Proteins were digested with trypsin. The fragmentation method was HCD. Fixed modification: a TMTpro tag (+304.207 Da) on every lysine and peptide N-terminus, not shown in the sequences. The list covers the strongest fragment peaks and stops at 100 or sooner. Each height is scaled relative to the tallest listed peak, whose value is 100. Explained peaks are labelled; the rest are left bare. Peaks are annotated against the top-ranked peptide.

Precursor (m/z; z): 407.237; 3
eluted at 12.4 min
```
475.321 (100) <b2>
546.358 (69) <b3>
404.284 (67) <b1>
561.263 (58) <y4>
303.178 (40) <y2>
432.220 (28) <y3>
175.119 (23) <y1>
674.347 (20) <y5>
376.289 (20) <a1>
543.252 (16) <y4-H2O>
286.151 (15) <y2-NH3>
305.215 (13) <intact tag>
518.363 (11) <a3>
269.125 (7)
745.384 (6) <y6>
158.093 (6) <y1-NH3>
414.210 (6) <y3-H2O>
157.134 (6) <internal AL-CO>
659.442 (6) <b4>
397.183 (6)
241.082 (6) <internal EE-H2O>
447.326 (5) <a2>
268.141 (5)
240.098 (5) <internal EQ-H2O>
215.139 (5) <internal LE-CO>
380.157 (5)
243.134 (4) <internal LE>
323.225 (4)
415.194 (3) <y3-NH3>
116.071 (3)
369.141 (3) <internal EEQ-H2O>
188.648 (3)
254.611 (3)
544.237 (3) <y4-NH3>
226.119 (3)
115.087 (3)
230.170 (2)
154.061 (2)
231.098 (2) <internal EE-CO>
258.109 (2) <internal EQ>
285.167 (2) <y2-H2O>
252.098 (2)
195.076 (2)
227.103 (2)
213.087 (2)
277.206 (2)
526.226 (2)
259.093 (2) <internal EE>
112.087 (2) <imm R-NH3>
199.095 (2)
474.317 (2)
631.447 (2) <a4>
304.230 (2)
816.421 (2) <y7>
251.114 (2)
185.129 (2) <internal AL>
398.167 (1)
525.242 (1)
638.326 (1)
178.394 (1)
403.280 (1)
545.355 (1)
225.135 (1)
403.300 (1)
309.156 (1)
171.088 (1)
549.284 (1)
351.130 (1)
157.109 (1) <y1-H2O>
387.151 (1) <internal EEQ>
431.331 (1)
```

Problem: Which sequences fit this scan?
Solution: VAALEEQR [99%]

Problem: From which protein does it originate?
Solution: Tropomyosin-1 (TPM1, P17536), residues 161 to 168.

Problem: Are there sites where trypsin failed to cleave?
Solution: No, none.

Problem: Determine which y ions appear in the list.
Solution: y1, y2, y3, y4, y5, y6 and y7.